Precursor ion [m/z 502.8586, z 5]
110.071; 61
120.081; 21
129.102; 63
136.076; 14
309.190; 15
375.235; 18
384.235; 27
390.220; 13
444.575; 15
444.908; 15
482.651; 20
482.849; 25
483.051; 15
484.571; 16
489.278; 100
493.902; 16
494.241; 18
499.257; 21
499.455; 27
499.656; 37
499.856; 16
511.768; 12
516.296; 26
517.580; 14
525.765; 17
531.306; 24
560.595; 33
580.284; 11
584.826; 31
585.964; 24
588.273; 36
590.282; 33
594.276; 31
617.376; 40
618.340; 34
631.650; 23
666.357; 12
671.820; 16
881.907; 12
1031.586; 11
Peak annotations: 375.235 is y3 +VRT | 489.278 is y4 +N | 617.376 is y5 +K | 309.190 is y5 2+ | 1031.586 is y9 | 516.296 is y9 2+ | 584.826 is y10 2+ +H | 390.220 is y10 3+ | 666.357 is y11 2+ +Y | 444.575 is y11 3+ | 585.964 is y15 3+ | 631.650 is y16 3+ +H | 384.235 is b3 +RLN | 531.306 is b4 +F | 618.340 is b5 +S | 525.765 is b9 2+ | 590.282 is b10 2+ +E | 671.820 is b11 2+ +Y | 493.902 is b12 3+ +H | 517.580 is b13 3+ +A | 560.595 is b14 3+ +E | 594.276 is b15 3+ +T | 881.907 is b15-H2O 2+ | 499.257 is parent-H2O 5+ | 499.455 is parent-NH3 5+ | 110.071 is imm H | 120.081 is imm F | 136.076 is imm Y | 444.908 is y11 3+ isotope | 494.241 is b12 3+ isotope | 499.656 is parent-NH3 5+ isotope | 499.856 is parent-NH3 5+ 2nd isotope
Candidates:
- RLNFSHGTHEYHAETIKNVRT 0.99
Modifications: none | Explained intensity: 81% | Neutral mass: 2509.257 Da | Residues whose order the peaks leave open: R1-N3, G7-H9, V19-T21

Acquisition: Species listed for the study: Escherichia coli and Homo sapiens. The sample: strain: A549; material: cells. The peptides went into the measurement without being digested by a protease. Run on Orbitrap Exploris 480, fragmented with HCD.